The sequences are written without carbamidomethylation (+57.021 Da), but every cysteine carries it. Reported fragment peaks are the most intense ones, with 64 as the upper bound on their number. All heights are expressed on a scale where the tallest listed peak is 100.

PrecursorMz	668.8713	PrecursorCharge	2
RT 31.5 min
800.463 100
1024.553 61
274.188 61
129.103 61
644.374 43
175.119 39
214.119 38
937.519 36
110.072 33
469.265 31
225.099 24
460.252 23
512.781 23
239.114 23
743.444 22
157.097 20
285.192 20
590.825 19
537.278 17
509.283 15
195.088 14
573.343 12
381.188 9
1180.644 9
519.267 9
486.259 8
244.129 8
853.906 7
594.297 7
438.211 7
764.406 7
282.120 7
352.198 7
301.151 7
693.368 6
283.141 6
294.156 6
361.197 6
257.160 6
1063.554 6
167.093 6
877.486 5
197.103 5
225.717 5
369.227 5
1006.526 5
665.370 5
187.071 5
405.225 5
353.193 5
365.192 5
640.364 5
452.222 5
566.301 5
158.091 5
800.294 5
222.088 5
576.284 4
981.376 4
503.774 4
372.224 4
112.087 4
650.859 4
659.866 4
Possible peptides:
* GVGVSHGVAIGEVR (99%)
PTMs: none | Precursor error: +1.6 ppm | Cleavages seen: 12 of 13 | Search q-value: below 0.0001 | Source protein: Phosphoenolpyruvate-protein phosphotransferase (ptsP, A0ABY6I2E0) | Position in protein: 7-20 | Residues whose order the peaks leave open: G11-E12
Fragment annotation: 110.072 -> imm(H), 112.087 -> imm(R-NH3), 129.103 -> a2, 157.097 -> b2, 158.091 -> y1-NH3, 167.093 -> int(HG-CO), 175.119 -> y1, 187.071 -> int(GE), 195.088 -> int(HG), 197.103 -> int(SH-CO), 214.119 -> b3, 225.099 -> int(SH), 244.129 -> int(GVS), 257.160 -> y2-NH3, 274.188 -> y2, 282.120 -> int(SHG), 294.156 -> int(HGV), 365.192 -> int(HGVA), 372.224 -> y7++, 381.188 -> int(GVSH), 460.252 -> y4, 469.265 -> y9++, 503.774 -> y10-H2O++, 509.283 -> a6, 512.781 -> y10++, 519.267 -> b6-H2O, 537.278 -> b6, 566.301 -> a7, 576.284 -> b7-H2O, 590.825 -> y12++, 594.297 -> b7, 640.364 -> y13++, 644.374 -> y6, 659.866 -> precursor-H2O++, 665.370 -> a8, 693.368 -> b8, 743.444 -> y7, 764.406 -> b9, 800.463 -> y8, 877.486 -> b10, 937.519 -> y9, 1024.553 -> y10, 1063.554 -> b12, 1180.644 -> y12

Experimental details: Sampled organism(s): Streptomyces peucetius subsp. caesius. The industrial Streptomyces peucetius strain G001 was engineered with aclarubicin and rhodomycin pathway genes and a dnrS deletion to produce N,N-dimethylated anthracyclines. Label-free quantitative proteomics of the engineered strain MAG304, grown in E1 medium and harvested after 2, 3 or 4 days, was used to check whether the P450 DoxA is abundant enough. Enzyme: trypsin. MS instrument: Q Exactive HF | fragmentation: HCD.